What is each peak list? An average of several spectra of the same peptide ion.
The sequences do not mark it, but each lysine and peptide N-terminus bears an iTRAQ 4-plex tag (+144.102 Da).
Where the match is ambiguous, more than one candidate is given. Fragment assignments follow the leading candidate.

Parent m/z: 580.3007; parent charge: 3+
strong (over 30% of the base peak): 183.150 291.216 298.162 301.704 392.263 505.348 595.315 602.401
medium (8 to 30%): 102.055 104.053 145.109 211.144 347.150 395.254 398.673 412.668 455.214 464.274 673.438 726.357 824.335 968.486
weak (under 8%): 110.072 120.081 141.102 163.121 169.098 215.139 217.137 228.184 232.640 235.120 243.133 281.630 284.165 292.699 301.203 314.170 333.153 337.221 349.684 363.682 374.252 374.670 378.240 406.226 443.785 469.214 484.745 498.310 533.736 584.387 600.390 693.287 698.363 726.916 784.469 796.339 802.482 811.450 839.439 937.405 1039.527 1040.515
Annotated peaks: 102.055 [Imm-E] | 104.053 [Imm-M] | 110.072 [Imm-H] | 141.102 [internal AP-CO] | 145.109 [tag ion] | 169.098 [internal AP] | 183.150 [internal PI-CO] | 211.144 [internal PI] | 215.139 [internal IT] | 232.640 [b3-H3PO4++] | 243.133 [internal IE] | 281.630 [b3++] | 291.216 [y1] | 292.699 [y4-H2O++] | 298.162 [b4-H3PO4++] | 301.704 [y4++] | 314.170 [internal IEA] | 337.221 [y5++] | 347.150 [b4++] | 363.682 [b5-H3PO4++] | 374.252 [y2-H2O] | 392.263 [y2] | 395.254 [b2] | 412.668 [b5++] | 464.274 [b3-H3PO4] | 469.214 [b6++] | 484.745 [b7-H3PO4++] | 505.348 [y3] | 533.736 [b7++] | 584.387 [y4-H2O] | 595.315 [b4-H3PO4] | 602.401 [y4] | 673.438 [y5] | 693.287 [b4] | 726.357 [b5-H3PO4] | 784.469 [y6-H2O] | 796.339 [a5] | 802.482 [y6] | 824.335 [b5] | 839.439 [b6-H3PO4] | 968.486 [b7-H3PO4] | 1039.527 [b8-H3PO4] | 1040.515 [b8-H3PO4 13C]
Top candidate: IHS[Phospho]MMIEAPITK - 0.99
Modified residues: phosphorylation on S3
Formula: C68[13C]6H128N17[15N]2O22PS2
Explained intensity: 87%
Bond coverage: 10 of 11
Residues whose order the peaks leave open: I1-H2

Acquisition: The sample analysed here came from Mus musculus. Ions fragmented via HCD.